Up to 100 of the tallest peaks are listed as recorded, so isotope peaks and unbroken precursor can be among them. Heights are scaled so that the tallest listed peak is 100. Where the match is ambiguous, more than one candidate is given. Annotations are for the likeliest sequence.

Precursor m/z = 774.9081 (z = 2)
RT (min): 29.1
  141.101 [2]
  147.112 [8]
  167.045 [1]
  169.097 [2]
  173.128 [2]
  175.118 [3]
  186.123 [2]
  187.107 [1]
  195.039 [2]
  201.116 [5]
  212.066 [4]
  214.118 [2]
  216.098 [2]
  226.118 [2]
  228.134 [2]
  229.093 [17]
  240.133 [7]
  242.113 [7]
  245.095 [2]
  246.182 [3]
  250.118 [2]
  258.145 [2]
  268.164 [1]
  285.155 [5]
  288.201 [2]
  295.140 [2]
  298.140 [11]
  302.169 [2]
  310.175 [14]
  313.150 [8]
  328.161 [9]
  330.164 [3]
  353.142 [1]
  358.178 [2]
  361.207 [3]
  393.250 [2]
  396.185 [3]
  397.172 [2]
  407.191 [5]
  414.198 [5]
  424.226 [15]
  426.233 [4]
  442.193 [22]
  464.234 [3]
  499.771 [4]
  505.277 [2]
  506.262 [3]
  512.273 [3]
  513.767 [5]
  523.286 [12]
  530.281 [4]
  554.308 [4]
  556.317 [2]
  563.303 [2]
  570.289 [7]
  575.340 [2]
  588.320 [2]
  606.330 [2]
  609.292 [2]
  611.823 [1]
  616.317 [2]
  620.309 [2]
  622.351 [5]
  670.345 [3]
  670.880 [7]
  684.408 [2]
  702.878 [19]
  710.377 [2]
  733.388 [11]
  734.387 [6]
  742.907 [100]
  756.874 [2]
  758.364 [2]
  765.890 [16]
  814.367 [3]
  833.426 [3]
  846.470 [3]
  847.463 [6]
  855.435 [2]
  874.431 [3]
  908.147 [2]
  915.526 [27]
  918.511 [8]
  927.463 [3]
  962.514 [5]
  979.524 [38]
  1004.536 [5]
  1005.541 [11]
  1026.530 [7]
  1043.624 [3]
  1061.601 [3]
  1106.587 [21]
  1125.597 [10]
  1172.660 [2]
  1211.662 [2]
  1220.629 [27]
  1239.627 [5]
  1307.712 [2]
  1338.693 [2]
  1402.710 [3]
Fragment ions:
ion	m/z
y(1) +K	147.112
y(2) +Y	310.175
y(3) +N	424.226
y(4) +V	523.286
y(5) +V	622.351
y(8) +PM[+15.9949]I	979.524
y(9) 2+ +K	554.308
y(11) +AE	1307.712
y(12) 2+ +P	702.878
b(3) +SGP	242.113
b(4) +A	313.150
b(5) +E	442.193
b(6) +K	570.289
b(8) +PM[+15.9949]	814.367
b(9) +I	927.463
b(9) 2+	464.234
b(10) +V	1026.530
b(10) 2+	513.767
b(11) +V	1125.597
b(11) 2+	563.303
b(12) +N	1239.627
b(13) +Y	1402.710
y(3)-NH3	407.191
y(4)-H2O	505.277
y(4)-NH3	506.262
y(8)-CH4SO	915.526
y(8)-NH3	962.514
y(9)-CH4SO	1043.624
y(10)-CH4SO	1172.660
y(12)-CH4SO 2+	670.880
b(4)-H2O	295.140
b(11)-CH4SO	1061.601
a(3)	214.118
a(4)	285.155
a(5)	414.198
precursor-CH4SO 2+	742.907
precursor-H2O 2+	765.890
internal GPA	226.118
internal PAE	298.140
internal PM[+15.9949]I	358.178
internal PAEK	426.233
internal PM[+15.9949]IVV	556.317
Proposed peptide: SGPAEKPM[+15.9949]IVVNYK
P(correct): 0.99
PTMs: oxidation on M8
Mass error: -0.1 ppm
Backbone bonds with an ion: 11 of 13
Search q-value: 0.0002
Organism: Arabidopsis thaliana
Measured neutral mass: 1547.802 Da
Stretches of unproven order: S1-G2, P7-M8

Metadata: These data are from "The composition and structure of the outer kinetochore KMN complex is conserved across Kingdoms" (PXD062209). Sample source (organism): Arabidopsis thaliana. The protease used was trypsin. Instrument | Q Exactive.